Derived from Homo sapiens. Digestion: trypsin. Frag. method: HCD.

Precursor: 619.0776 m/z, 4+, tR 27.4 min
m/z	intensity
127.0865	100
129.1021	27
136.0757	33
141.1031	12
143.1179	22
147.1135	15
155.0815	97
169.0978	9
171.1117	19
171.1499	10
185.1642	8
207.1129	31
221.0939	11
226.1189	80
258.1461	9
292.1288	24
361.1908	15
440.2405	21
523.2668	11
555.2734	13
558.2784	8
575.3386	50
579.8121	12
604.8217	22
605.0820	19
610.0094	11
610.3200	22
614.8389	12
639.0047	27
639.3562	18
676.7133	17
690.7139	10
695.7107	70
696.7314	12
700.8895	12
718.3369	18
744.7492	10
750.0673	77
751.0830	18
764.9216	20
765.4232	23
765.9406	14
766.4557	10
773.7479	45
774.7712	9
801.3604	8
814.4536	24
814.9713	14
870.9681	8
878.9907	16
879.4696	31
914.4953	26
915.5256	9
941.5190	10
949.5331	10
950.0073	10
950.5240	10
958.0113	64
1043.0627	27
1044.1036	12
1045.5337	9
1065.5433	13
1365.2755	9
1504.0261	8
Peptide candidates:
* GPAYGLSAEVKNKLAQKYDHQR (confidence 0.99)
PTMs: none; Formula: C109H173N33O33; Monoisotopic mass: 2472.2874 Da; Precursor mass error: -2.4 ppm; Intensity explained: 63%; Precursor neutral mass: 2472.281 Da
Peak labels: 440.2405 y3, 555.2734 y4, 718.3369 y5, 1045.5337 y8, 523.2668 y8++, 579.8121 y9++, 700.8895 y11++, 764.9216 y12++, 878.9907 y14++, 914.4953 y15++, 610.0094 y15+++, 958.0113 y16++, 639.0047 y16+++, 676.7133 y17+++, 1043.0627 y18++, 695.7107 y18+++, 750.0673 y19+++, 773.7479 y20+++, 155.0815 b2, 226.1189 b3, 814.4536 b16++, 127.0865 a2, 141.1031 internal-PA-CO, 169.0978 internal-PA, 221.0939 internal-YG, 258.1461 internal-GLS, 292.1288 internal-AYG, 136.0757 immonium Y, 765.4232 y12++ isotope